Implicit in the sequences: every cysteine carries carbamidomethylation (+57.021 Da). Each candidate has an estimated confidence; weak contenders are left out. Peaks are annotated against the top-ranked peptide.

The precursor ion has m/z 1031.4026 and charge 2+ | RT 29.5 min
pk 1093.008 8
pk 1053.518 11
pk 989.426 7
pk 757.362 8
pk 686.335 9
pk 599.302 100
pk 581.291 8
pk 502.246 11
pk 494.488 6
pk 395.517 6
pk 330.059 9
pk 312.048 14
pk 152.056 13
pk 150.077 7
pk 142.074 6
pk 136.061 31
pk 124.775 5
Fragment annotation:
502.25	y4
599.30	y5 +P
686.34	y6 +S
757.36	y7 +A
1053.52	y10 +PAQ
581.29	y5-H2O
Candidate: KSSQDS[+79.9663]DT[+79.9663]PAQASPPEEK, probability 0.20 / KS[+79.9663]SQDSDT[+79.9663]PAQASPPEEK, probability 0.15 / KSS[+79.9663]QDSDT[+79.9663]PAQASPPEEK, probability 0.15 / KS[+79.9663]SQDS[+79.9663]DTPAQASPPEEK, probability 0.15 / anything else, probability 0.35
Precursor neutral mass: 2060.791 Da

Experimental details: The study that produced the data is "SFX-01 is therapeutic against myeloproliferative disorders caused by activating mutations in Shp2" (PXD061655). Species: Mus musculus. CD11b+ bone marrow cells lysed in 8 M urea with phosphatase inhibitors; 110 µg protein trypsin-digested; desalting and TiO2 phosphopeptide enrichment on AssayMAP Bravo; nanoLC (60 min gradient) on Q Exactive Plus, data-dependent top15. Conditions of this sample: material: CD11b+ myeloid bone marrow cells; genotype: Ptpn11 D61G heterozygous; time: 2 h; medium: serum-free medium; extract: TiO2-enriched phosphopeptides. Protein cleavage by trypsin.